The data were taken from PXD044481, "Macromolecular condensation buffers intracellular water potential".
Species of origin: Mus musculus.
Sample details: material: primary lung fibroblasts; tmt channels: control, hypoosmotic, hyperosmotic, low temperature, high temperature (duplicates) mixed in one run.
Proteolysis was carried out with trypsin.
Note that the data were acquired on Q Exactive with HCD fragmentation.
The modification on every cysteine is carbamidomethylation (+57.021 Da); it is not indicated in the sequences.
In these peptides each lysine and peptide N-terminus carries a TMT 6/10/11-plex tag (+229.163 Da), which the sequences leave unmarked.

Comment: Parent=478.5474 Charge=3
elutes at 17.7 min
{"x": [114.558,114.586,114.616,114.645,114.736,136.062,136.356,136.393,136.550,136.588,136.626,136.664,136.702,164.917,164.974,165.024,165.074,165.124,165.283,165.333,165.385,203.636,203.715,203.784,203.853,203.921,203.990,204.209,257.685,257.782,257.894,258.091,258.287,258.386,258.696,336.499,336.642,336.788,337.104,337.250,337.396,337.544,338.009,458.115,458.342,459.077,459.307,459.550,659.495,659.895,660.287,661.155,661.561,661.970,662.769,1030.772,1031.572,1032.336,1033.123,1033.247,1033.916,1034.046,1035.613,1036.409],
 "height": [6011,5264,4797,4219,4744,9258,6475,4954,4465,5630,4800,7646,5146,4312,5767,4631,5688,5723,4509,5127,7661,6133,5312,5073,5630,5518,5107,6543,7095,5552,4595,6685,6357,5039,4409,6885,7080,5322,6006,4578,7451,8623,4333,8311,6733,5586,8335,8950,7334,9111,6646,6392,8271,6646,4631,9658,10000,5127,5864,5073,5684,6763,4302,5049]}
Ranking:
1. VM(ox)IADCGEYM, about even, 55%
2. another sequence or form, about even, 45%
Neutral mass: 1432.620 Da
Interpreted peaks: none